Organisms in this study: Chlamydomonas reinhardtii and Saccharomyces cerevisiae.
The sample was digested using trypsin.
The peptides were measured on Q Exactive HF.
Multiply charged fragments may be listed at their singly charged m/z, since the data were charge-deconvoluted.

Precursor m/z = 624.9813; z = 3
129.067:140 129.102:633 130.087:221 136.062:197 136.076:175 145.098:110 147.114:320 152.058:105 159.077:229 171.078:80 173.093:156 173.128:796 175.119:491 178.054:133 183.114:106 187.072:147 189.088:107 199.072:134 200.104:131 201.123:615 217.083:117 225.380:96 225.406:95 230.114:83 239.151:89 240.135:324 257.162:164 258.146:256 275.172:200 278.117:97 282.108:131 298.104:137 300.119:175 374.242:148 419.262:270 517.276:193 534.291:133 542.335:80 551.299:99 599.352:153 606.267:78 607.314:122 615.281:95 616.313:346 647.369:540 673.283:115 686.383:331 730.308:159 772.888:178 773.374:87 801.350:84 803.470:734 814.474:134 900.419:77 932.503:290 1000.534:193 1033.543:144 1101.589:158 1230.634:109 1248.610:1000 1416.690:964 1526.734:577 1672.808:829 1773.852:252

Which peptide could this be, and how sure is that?
VTGAQGEETADKSGPAVQK [99%]

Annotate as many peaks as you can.
int. GA 129.07 | y1-H2O 129.10 | y1-NH3 130.09 | int. TA-CO 145.10 | y1 147.11 | int. TG 159.08 | int. TA 173.09 | a2 173.13 | b2-H2O 183.11 | int. GE 187.07 | int. AQ 200.10 | b2 201.12 | int. TGA 230.11 | b3-H2O 240.14 | y2-H2O 257.16 | b3 258.15 | y2 275.17 | y3 374.24 | y5 542.34 | y11(2+) 551.30 | y6 599.35 | y12-NH3(2+) 607.31 | y7 686.38 | y15(2+) 772.89 | y8 814.47 | y10 1000.53 | y11 1101.59 | y12 1230.63 | y14 1416.69 | y15-H2O 1526.73 | y17 1672.81 | y18 1773.85